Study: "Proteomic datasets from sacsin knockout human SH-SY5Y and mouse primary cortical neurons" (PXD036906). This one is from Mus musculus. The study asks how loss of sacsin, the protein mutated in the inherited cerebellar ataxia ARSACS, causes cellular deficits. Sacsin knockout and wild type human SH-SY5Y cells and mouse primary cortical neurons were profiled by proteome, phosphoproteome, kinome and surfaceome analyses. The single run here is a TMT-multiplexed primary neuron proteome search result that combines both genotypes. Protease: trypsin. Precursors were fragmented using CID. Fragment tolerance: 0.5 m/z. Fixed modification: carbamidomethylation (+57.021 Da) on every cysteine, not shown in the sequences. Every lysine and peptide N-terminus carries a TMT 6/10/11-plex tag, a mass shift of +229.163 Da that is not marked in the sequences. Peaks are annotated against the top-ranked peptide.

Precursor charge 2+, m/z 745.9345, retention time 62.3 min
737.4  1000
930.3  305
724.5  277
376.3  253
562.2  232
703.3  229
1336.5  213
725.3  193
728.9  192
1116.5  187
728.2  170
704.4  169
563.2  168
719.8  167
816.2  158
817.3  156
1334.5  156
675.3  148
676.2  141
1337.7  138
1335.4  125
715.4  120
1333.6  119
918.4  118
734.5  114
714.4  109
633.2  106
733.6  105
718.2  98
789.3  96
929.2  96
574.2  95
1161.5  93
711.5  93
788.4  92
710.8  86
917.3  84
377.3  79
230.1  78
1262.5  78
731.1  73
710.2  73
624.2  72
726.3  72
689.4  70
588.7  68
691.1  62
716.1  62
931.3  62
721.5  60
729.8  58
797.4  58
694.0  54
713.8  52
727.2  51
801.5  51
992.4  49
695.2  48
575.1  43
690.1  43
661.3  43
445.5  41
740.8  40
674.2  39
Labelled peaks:
376.3	y1
562.2	y2
675.3	y3
788.4	y4
917.3	y5
574.2	b3
703.3	b4
816.2	b5
929.2	b6
377.3	y1 13C
575.1	b3 13C
Peptide call: TNEELLWK
Probability: 99%
Theoretical neutral mass: 1489.8546 Da | Precursor mass error: -0.1 ppm | Explained intensity: 19% | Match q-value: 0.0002 | Protein match: Microtubule-associated tumor suppressor candidate 2 homolog (Mtus2, Q3UHD3) | Protein's organism: Mus musculus | Observed mass: 1489.854 Da | Residues the ladder does not order: T1-E3